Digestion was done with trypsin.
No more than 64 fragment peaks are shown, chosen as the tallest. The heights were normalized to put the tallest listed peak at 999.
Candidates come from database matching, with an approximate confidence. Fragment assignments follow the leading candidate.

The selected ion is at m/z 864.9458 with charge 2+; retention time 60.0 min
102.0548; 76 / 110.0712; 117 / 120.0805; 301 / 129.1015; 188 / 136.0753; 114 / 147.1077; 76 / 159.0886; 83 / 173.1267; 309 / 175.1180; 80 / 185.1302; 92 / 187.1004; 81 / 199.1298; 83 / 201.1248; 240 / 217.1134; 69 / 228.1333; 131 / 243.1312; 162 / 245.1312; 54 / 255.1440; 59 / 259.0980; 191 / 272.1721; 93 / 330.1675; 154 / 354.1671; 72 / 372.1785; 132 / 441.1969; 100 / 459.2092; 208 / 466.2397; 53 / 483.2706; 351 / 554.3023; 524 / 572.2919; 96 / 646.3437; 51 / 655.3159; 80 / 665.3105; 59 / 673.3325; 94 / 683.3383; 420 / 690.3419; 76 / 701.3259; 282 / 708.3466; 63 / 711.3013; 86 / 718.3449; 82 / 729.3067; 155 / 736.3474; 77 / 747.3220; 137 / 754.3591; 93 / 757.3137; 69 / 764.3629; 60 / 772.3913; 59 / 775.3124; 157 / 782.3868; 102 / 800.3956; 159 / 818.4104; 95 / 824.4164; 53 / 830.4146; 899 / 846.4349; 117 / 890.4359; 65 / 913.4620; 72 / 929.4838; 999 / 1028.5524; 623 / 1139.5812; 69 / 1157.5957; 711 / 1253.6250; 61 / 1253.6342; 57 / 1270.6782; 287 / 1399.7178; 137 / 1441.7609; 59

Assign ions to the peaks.
y1 +R 175.12 | y2 +P 272.17 | y4 +PN 483.27 | y5 +A 554.30 | y6 +E 683.34 | y7 +F 830.41 | y8 +V 929.48 | y9 +V 1028.55 | y10 +E 1157.60 | y11 +L 1270.68 | y12 +E 1399.72 | b2 +SL 201.12 | b3 +E 330.17 | b4 +E 459.21 | b5 +L 572.29 | b6 +E 701.33 | b7 +V 800.40 | y2-NH3 255.14 | y4-NH3 466.24 | y10-H2O 1139.58 | y11-NH3 1253.63 | b4-H2O 441.20 | b7-H2O 782.39 | a2 173.13 | int. LEE-H2O 354.17 | int. LEE 372.18 | E immonium 102.05 | F immonium 120.08

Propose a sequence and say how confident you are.
SLEELEVVFEAPNPR (confident)

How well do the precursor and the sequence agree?
Calculated m/z 864.9438 implies an error of +2.3 ppm.

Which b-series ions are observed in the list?
b2, b3, b4, b5, b6 and b7.

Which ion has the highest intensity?
The ion observed at m/z 929.4838 is y8. It represents the last 8 residues (VFEAPNPR), charge 1+.

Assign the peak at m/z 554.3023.
The m/z 554.3023 peak is y5, meaning the last 5 residues (APNPR), charge 1+.